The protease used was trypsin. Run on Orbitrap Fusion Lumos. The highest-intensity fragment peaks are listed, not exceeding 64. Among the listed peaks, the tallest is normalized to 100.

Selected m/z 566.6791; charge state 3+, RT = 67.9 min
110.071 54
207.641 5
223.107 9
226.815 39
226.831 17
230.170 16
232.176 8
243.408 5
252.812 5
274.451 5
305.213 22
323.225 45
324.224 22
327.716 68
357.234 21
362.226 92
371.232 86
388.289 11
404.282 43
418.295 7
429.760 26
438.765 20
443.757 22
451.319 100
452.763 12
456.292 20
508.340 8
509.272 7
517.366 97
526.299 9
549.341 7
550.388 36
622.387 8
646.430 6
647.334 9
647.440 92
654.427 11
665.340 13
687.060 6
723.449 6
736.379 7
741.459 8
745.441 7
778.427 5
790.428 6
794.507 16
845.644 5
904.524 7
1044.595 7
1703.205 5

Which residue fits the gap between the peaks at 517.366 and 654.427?
The residue matching the gap of 137.061 is histidine (H), residue mass 137.059.

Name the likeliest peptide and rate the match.
(tmtpro)-VIHSYFPVK(tmtpro) [almost certain, 99%]

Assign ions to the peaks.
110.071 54 Imm-H
207.641 5 ?
223.107 9 ?
226.815 39 ?
226.831 17 ?
230.170 16 ?
232.176 8 ?
243.408 5 ?
252.812 5 ?
274.451 5 ?
305.213 22 tag ion
323.225 45 ?
324.224 22 y3 2+
327.716 68 b3 2+
357.234 21 ?
362.226 92 b4-H2O 2+
371.232 86 b4 2+
388.289 11 ?
404.282 43 b1
418.295 7 ?
429.760 26 ?
438.765 20 ?
443.757 22 b5-H2O 2+
451.319 100 y1
452.763 12 b5 2+
456.292 20 ?
508.340 8 ?
509.272 7 ?
517.366 97 b2
526.299 9 b6 2+
549.341 7 ?
550.388 36 y2
622.387 8 ?
646.430 6 ?
647.334 9 ?
647.440 92 y3
654.427 11 b3
665.340 13 ?
687.060 6 ?
723.449 6 b4-H2O
736.379 7 ?
741.459 8 b4
745.441 7 ?
778.427 5 ?
790.428 6 ?
794.507 16 y4
845.644 5 ?
904.524 7 b5
1044.595 7 y6
1703.205 5 ?

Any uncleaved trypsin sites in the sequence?
No site was missed.

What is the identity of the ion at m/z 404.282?
At m/z 404.282 the ion is b1, which denotes the first residue (V), charge 1+.